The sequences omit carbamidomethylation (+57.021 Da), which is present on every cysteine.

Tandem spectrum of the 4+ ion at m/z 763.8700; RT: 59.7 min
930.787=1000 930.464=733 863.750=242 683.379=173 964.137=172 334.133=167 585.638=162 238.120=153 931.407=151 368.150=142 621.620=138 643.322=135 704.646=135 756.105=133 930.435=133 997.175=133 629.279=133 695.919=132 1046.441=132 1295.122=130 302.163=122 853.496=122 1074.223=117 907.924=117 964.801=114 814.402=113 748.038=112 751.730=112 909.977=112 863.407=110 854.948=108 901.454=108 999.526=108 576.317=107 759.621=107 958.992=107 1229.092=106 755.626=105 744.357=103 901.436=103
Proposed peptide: YTSIMTDVEHYTREYYIGEEALQLK
Confidence: 60%
Neutral mass: 3051.451 Da
Fragment matches: 759.621: precursor-NH3++++, 863.407: y21+++, 1229.092: y20++

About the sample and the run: Organism of origin: Candidatus Lokiarchaeum ossiferum. Sample details: material: formaldehyde-crosslinked cell lysate; treatment: anti-Lokiactin antibody pull-down; extract: immunoprecipitation, on-bead digest. Proteolysis was carried out with trypsin. Measurements were performed with timsTOF HT as the instrument.